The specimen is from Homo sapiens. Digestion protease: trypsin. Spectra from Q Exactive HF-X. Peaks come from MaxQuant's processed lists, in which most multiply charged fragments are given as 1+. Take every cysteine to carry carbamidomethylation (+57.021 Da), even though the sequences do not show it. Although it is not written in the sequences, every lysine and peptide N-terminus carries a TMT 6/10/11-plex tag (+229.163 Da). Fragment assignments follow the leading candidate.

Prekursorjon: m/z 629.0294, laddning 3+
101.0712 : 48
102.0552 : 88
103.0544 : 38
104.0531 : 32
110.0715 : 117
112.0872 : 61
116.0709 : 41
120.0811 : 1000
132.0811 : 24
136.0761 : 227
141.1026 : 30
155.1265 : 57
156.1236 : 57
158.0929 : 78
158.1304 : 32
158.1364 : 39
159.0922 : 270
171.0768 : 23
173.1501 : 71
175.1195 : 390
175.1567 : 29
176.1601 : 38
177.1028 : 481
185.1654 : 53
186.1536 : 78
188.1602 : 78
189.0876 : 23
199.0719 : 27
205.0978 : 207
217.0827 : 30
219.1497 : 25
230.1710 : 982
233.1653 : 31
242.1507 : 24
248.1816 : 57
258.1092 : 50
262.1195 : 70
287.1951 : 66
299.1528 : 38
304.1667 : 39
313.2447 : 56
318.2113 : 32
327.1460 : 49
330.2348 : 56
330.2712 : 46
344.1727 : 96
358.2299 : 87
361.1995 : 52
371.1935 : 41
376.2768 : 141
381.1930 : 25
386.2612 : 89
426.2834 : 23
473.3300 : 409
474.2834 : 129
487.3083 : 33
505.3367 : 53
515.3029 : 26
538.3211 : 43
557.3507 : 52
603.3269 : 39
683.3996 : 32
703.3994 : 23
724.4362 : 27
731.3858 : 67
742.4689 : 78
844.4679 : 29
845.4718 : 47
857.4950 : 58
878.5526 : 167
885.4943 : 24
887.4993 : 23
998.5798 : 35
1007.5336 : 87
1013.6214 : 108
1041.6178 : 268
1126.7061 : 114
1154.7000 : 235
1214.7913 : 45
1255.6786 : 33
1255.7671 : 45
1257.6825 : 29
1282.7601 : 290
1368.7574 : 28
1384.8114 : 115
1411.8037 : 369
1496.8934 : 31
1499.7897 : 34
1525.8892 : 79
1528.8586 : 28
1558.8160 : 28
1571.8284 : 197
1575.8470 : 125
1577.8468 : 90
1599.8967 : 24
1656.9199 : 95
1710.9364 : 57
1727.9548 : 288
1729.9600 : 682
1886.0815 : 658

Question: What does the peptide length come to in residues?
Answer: Its length is 11 residues.

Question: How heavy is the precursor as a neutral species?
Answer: The value is 1884.066 Da, the product of (m/z − 1.00728) and 3.

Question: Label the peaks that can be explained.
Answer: [(175.1195, "y1"), (361.1995, "y2"), (474.2834, "y3"), (603.3269, "y4"), (731.3858, "y5"), (844.4679, "y6"), (1007.5336, "y7"), (287.1951, "b1"), (358.2299, "b2"), (878.5526, "b4"), (1041.6178, "b5"), (1154.7000, "b6"), (1282.7601, "b7"), (1411.8037, "b8"), (158.0929, "y1-NH3"), (344.1727, "y2-NH3"), (330.2348, "a2"), (1013.6214, "a5"), (1126.7061, "a6"), (371.1935, "IQE internal"), (101.0712, "imm(Q)"), (102.0552, "imm(E)"), (112.0872, "imm(R-NH3)"), (136.0761, "imm(Y)"), (159.0922, "imm(W)"), (230.1710, "intact tag")]

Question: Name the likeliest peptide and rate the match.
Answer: GAYKYIQELWR (very strong)

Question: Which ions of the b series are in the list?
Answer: b1, b2, b4, b5, b6, b7 and b8.

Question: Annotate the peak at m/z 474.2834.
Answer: It is y3 at m/z 474.2834: the last 3 residues (LWR), charge 1+.

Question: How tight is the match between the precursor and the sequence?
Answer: From the calculated m/z, 629.0294, an error of 0.0 ppm follows.

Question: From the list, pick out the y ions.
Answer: y1, y2, y3, y4, y5, y6 and y7.